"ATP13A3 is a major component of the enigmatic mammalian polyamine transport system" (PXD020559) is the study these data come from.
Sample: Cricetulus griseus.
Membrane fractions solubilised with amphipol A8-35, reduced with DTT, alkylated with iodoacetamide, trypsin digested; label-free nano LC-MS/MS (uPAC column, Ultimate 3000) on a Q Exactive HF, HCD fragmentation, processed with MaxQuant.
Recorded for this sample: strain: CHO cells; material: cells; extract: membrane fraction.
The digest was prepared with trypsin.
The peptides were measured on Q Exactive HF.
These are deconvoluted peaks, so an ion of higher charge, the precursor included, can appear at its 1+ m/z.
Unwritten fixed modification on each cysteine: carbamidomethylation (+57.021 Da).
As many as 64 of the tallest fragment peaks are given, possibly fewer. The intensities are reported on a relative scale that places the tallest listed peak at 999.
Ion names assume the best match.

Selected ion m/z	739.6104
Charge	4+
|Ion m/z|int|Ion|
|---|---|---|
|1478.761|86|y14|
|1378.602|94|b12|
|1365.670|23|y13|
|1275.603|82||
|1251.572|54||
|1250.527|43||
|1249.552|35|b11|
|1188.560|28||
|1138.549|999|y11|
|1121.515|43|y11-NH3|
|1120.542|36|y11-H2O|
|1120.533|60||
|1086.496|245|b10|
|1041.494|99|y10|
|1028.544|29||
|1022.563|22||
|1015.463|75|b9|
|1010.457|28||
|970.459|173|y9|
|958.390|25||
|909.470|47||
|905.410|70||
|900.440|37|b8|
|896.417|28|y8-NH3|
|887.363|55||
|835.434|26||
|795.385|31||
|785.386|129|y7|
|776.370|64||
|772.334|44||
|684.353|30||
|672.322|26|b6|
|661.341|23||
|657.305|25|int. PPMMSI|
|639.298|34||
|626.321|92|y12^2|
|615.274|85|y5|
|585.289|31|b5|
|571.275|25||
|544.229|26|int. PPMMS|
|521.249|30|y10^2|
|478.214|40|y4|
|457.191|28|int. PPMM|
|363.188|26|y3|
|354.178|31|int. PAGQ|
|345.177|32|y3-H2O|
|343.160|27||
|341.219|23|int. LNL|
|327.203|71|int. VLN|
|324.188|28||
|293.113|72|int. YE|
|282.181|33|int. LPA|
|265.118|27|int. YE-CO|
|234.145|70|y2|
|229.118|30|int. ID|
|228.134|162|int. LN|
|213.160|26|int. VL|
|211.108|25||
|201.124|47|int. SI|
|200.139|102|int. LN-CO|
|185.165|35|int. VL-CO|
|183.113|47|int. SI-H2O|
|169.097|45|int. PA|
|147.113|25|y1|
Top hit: KPPMMSIDDAYEVLNLPAGQGLHDESK
Probability correct: 99%
Alternative assignments: none close
Formula: C128H203N33O43S2; Calculated monoisotopic mass: 2954.4154 Da; Cleavages seen: 19 of 26